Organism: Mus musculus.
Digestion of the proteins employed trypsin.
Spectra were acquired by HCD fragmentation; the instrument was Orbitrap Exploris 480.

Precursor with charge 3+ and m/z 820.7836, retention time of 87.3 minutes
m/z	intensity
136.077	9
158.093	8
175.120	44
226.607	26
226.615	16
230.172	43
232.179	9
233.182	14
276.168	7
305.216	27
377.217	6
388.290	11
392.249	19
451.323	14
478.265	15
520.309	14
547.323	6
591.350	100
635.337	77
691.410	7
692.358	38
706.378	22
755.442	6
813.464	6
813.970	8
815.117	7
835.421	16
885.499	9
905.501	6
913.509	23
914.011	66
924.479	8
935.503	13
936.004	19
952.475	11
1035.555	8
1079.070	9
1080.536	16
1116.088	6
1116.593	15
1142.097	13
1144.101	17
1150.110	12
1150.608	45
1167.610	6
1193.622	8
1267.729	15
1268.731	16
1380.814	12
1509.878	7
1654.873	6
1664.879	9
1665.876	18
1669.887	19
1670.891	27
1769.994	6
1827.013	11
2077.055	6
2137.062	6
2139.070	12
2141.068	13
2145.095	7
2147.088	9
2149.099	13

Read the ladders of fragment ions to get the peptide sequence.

The neutral mass is 2459.329 Da for the 3+ precursor at m/z 820.7836.

y-ion series, C-terminus onward, starting at 19.018 (water plus a proton):
y1 175.120: +156.102 = R
y2 276.168: +101.048 = T
y3 377.217: +101.049 = T
y4 478.265: +101.048 = T
y5 591.350: +113.085 = L/I
y6 706.378: +115.028 = D
y7 835.421: +129.043 = E
y8 1267.729: +432.308 = K(+304.21)
y9 1380.814: +113.085 = L/I
How far from the last y ion to MH+? 1079.52 = a gap, not read here

With a proton (1.007) as the starting point, the b ladder from the N-terminus reads:
b1 392.249: +391.242 = S with the terminal +304.21
b2 520.309: +128.060 = Q
b3 635.337: +115.028 = D
b4 692.358: +57.021 = G
b6 952.475: +260.117 = a gap consistent with L/I + M(+15.99), or P + Y
b7 1080.536: +128.061 = Q
b8 1193.622: +113.086 = L/I

Reading, N- to C-terminus: (tmtpro)-SQDG{260.117}QLK(tmtpro)EDLTTTR (unresolved stretches are given as masses). Leu and Ile weigh the same, so both are written L.

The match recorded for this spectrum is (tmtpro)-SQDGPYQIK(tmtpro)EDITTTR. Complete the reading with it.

Gap 260.117 -> PY (260.116)
Calculated mass 2459.315 Da; observed 2459.329 Da.

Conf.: near certain
Fragment assignments: 175.120 is y1 | 276.168 is y2 | 377.217 is y3 | 478.265 is y4 | 591.350 is y5 | 706.378 is y6 | 835.421 is y7 | 1267.729 is y8 | 1380.814 is y9 | 913.509 is y13++ | 392.249 is b1 | 520.309 is b2 | 635.337 is b3 | 692.358 is b4 | 952.475 is b6 | 1080.536 is b7 | 1193.622 is b8 | 813.464 is b9++ | 935.503 is b11++ | 158.093 is y1-NH3 | 924.479 is a6 | 815.117 is parent-NH3+++ | 136.077 is imm. Y | 305.216 is tag ion | 813.970 is b9++ isotope | 936.004 is b11++ isotope | 1268.731 is y8 isotope